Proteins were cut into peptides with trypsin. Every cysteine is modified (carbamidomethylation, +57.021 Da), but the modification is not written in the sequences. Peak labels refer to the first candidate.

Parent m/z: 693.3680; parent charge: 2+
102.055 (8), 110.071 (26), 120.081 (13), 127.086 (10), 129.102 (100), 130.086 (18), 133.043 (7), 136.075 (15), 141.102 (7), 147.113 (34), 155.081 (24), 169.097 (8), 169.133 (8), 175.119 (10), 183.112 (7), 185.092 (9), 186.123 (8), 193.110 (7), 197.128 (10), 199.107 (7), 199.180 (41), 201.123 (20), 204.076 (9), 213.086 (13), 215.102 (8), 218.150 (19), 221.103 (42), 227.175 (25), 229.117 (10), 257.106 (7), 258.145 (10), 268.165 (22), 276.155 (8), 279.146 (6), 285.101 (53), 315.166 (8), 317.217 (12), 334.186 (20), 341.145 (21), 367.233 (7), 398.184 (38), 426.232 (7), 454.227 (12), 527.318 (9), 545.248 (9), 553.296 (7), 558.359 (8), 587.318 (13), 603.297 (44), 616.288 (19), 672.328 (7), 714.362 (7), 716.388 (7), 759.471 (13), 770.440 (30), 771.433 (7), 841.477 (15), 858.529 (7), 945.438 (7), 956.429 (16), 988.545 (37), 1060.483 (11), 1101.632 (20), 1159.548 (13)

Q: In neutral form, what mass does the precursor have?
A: Evaluating 2 × (m/z − 1.00728) gives 1384.721 Da.

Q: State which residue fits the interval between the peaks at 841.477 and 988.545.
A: The gap comes to 147.068. The residue that fits is phenylalanine (F), residue mass 147.068.

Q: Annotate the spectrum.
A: 147.113 is y1 | 218.150 is y2 | 317.217 is y3 | 558.359 is y5 | 770.440 is y7 | 841.477 is y8 | 988.545 is y9 | 1101.632 is y10 | 285.101 is b2 | 398.184 is b3 | 545.248 is b4 | 616.288 is b5 | 956.429 is b8 | 129.102 is y1-H2O | 130.086 is y1-NH3 | 201.123 is y2-NH3 | 221.103 is b2-CH4SO | 334.186 is b3-CH4SO | 257.106 is a2 | 341.145 is int(PDQ) | 454.227 is int(PDQI) | 553.296 is int(PDQIV) | 110.071 is immonium H | 120.081 is immonium F

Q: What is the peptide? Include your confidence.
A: M[Oxidation]HIFAPDQIVAK
Conf.: almost certain